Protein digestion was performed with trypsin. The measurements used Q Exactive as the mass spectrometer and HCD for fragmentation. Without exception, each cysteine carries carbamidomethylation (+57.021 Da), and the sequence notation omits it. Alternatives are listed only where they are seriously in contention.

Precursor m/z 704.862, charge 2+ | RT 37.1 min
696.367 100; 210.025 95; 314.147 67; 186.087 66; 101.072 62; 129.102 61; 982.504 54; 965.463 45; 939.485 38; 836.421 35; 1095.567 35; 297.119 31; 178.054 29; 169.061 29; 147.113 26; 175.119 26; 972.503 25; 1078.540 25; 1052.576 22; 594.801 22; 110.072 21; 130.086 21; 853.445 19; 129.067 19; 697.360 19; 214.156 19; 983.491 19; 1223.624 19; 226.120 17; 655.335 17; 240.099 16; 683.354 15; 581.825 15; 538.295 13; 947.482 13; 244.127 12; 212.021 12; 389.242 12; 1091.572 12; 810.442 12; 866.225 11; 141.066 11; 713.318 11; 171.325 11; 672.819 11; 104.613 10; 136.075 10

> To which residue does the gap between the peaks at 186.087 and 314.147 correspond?
The step is 128.060; glutamine (Q) has residue mass 128.059 and matches it.

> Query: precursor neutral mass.
1407.709 Da. Working: subtract the proton mass 1.00728 from the m/z, then multiply by 2.

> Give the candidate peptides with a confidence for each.
GQQIER(cit)GTSYLR 90%

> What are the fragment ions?
175.119 = y1 | 538.295 = y4 | 696.367 = y6 | 853.445 = y7 | 982.504 = y8 | 1095.567 = y9 | 1223.624 = y10 | 186.087 = b2 | 314.147 = b3 | 836.421 = y7-17 | 965.463 = y8-17 | 1078.540 = y9-17 | 169.061 = b2-17 | 297.119 = b3-17 | 101.072 = immonium Q | 136.075 = immonium Y

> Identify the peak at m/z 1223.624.
m/z 1223.624 represents y10, namely the last 10 residues (QIERGTSYLR), charge 1+.

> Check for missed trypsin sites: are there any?
No site was missed.